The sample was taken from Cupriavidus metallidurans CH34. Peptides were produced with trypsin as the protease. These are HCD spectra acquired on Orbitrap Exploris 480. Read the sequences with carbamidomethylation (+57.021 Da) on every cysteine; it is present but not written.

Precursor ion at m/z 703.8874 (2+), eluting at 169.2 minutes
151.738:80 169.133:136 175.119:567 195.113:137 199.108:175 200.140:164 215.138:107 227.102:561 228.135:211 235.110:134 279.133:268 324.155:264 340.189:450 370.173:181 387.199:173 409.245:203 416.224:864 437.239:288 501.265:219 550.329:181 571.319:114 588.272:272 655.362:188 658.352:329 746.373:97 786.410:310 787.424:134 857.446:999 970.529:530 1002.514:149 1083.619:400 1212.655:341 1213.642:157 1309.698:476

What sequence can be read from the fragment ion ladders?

For precursor m/z 703.8874 and charge 2+: neutral mass 1405.760 Da.

y-ion series, C-terminus onward, starting at 19.018 (water plus a proton):
y1 175.119: +156.101 = R
y3 387.199: +212.080 = a gap (could be D + P, in either order)
y5 571.319: +184.120 = a gap (could be A + L/I, in either order)
y6 658.352: +87.033 = S
y7 786.410: +128.058 = Q
y8 857.446: +71.036 = A
y9 970.529: +113.083 = L/I
y10 1083.619: +113.090 = L/I
y11 1212.655: +129.036 = E
y12 1309.698: +97.043 = P
Beyond the last y ion, up to the whole peptide (MH+): 97.07 = P

b ions read from the N-terminal end; the starting point is a proton (1.007):
b2 195.113: +194.106 = perhaps P + P
b3 324.155: +129.042 = E
b4 437.239: +113.084 = L/I
b5 550.329: +113.090 = L/I

Sequence with mass gaps: PPELLAQS[184.120][212.080]R. Mass does not tell L from I, so L stands for either.

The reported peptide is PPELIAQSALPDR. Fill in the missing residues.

AL accounts for the 184.120 gap (calc. 184.121).
PD accounts for the 212.080 gap (calc. 212.080).
Its calculated mass is 1405.757 Da, and the precursor gives 1405.760.

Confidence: confident, 99%
Peak labels: 857.45: y8, 175.12: y1, 227.10: int. PE, 970.53: y9, 1309.70: y12, 340.19: int. PEL, 1083.62: y10, 1212.66: y11, 658.35: y6, 786.41: y7, 437.24: b4, 324.16: b3, 409.25: a4, 655.36: y12++, 370.17: y3-NH3, 550.33: b5, 199.11: int. PE-CO, 387.20: y3, 195.11: b2, 571.32: y5